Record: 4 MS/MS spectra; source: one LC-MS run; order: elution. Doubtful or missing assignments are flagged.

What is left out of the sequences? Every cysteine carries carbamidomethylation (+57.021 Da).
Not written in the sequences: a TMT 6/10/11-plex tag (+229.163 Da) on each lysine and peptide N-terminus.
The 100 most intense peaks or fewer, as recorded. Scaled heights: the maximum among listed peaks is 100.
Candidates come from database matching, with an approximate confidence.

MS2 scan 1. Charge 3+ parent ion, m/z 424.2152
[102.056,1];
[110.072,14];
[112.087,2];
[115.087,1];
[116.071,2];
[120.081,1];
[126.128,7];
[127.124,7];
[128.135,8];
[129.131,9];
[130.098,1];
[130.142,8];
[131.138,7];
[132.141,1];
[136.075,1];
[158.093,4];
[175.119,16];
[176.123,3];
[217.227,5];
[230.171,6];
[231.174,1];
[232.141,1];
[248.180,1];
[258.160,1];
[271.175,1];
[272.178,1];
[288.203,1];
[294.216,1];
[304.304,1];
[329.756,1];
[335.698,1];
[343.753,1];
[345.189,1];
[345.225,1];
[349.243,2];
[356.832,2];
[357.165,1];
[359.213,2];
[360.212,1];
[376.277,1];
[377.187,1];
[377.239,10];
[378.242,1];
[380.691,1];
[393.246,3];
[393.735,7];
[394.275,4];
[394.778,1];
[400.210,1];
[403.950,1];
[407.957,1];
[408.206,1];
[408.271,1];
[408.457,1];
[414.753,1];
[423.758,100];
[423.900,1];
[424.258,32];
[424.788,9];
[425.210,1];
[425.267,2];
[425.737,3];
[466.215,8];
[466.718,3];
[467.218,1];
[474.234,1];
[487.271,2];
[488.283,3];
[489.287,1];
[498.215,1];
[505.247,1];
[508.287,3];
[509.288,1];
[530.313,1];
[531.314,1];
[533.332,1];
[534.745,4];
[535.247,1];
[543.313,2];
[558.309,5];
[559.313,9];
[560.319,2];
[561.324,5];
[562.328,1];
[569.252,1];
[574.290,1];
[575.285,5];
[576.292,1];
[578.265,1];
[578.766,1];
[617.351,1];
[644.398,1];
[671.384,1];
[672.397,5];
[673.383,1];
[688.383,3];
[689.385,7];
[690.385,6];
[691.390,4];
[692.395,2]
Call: no confident match

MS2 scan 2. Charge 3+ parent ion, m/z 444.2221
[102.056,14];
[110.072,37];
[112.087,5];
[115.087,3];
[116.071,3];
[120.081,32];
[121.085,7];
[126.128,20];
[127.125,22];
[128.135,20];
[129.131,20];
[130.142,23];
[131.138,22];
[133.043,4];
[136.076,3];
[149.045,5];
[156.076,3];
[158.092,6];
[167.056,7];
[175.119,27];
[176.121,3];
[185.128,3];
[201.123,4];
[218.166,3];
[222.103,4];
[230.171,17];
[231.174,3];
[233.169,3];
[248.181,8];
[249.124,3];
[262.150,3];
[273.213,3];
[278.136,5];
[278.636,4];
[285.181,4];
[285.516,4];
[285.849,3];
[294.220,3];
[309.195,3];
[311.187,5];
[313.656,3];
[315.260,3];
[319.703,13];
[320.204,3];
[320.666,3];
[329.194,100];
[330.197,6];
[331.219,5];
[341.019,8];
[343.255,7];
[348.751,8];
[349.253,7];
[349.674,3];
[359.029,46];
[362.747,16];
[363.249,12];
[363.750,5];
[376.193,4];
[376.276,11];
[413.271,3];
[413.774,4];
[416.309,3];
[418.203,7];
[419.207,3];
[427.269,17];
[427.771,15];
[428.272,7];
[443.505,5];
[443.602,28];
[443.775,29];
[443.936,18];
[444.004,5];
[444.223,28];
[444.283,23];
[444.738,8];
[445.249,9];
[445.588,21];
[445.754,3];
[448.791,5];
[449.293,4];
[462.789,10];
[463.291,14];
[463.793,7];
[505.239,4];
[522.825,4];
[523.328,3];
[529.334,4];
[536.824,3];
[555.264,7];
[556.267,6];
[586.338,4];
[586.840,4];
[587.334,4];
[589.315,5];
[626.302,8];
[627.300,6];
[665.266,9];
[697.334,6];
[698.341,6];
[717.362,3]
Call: IWHCESNR - 0.55; something unlisted - 0.45
Peak identities: imm(E) at 102.056; imm(H) at 110.072; imm(R-NH3) at 112.087; tag reporter at 126.128; tag reporter at 127.125; tag reporter at 128.135; tag reporter at 129.131; tag reporter at 130.142; tag reporter at 131.138; imm(C(cam)) at 133.043; y1-NH3+ at 158.092; y1+ at 175.119; y1+ 13C at 176.121; whole tag at 230.171; whole tag 13C at 231.174; a1+ at 315.260; b1+ at 343.255; y3+ at 376.193; parent+++ at 444.223; y4+ at 505.239; b2+ at 529.334; y5+ at 665.266
Likely co-fragmented peptide: KHEAFESDLAAHQDR [z=5] - y3+ at 418.203; y4+ at 555.264; y5+ at 626.302; y6+ at 697.334

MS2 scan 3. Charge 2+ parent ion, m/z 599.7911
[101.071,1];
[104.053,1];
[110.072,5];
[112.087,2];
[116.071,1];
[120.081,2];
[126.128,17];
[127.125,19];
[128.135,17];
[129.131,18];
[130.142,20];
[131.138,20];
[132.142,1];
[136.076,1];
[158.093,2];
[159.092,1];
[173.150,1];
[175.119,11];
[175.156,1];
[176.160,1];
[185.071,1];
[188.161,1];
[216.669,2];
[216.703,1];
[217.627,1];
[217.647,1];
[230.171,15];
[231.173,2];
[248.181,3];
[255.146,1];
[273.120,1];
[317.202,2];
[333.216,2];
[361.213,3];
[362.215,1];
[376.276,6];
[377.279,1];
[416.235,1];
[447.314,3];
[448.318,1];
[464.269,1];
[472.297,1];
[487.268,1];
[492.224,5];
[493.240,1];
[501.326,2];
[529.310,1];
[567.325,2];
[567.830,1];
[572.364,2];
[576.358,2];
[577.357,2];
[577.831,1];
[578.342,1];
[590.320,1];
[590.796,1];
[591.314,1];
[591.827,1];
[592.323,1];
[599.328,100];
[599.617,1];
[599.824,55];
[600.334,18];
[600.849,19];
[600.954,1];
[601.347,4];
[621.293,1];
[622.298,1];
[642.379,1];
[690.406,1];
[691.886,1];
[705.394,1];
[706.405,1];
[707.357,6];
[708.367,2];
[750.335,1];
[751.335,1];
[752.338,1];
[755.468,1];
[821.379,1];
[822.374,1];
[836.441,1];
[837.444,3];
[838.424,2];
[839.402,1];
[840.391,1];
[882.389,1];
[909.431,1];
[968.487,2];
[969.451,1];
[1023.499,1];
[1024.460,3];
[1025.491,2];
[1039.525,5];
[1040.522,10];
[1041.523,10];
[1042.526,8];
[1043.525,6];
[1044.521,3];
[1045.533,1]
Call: SFQDMADR - 0.40; something unlisted - 0.60
Peak identities: imm(Q) at 101.071; imm(M) at 104.053; imm(R-NH3) at 112.087; imm(F) at 120.081; tag reporter at 126.128; tag reporter at 127.125; tag reporter at 128.135; tag reporter at 129.131; tag reporter at 130.142; tag reporter at 131.138; tag reporter 13C at 132.142; y1-NH3+ at 158.093; y1+ at 175.119; whole tag at 230.171; whole tag 13C at 231.173; y2-NH3+ at 273.120; b1+ at 317.202; b2+ at 464.269; y4+ at 492.224; b4+ at 707.357; b5-NH3+ at 821.379; b6+ at 909.431; b7+ at 1024.460

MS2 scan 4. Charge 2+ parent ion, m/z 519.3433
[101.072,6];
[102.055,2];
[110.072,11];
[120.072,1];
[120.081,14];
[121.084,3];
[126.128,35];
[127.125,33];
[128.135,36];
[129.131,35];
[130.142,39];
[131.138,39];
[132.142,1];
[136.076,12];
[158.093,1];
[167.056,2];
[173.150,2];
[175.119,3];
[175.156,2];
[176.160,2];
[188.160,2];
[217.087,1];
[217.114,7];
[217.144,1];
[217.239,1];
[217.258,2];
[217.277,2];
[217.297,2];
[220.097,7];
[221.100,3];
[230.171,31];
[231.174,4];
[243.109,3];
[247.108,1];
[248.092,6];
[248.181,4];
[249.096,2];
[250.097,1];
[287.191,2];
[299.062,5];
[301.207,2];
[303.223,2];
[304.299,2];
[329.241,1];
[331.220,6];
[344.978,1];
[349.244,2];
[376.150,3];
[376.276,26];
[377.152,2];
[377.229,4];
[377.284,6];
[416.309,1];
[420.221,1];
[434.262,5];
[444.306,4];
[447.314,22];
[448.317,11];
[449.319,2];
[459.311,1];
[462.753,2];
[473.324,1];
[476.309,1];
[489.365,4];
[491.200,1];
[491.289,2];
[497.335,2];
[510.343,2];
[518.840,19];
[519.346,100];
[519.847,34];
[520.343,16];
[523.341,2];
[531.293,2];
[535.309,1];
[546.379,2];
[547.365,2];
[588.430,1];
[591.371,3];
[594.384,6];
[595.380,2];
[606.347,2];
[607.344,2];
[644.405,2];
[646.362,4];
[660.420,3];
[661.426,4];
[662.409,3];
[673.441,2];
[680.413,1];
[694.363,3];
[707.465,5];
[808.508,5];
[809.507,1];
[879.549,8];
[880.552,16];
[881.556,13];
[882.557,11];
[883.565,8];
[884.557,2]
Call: GPIPIRR - 0.50; something unlisted - 0.50
Peak identities: tag reporter at 126.128; tag reporter at 127.125; tag reporter at 128.135; tag reporter at 129.131; tag reporter at 130.142; tag reporter at 131.138; tag reporter 13C at 132.142; y1-NH3+ at 158.093; y1+ at 175.119; whole tag at 230.171; whole tag 13C at 231.174; b1+ at 287.191; y2+ at 331.220; y3+ at 444.306; parent-H2O++ at 510.343; parent++ at 519.346; parent++ 13C at 519.847; b4+ at 594.384; b5+ at 707.465

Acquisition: The sample was taken from Rattus norvegicus. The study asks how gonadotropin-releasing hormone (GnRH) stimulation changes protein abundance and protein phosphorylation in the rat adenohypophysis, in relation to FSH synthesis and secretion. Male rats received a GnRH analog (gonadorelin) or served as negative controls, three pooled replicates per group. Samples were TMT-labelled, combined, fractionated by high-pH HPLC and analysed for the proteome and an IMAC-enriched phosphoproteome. Sample conditions: material: adenohypophysis; multiplexed conditions: negative control and GnRH (gonadorelin) treated. The digesting enzyme was trypsin. Fragmentation: HCD; instrument: Q Exactive HF.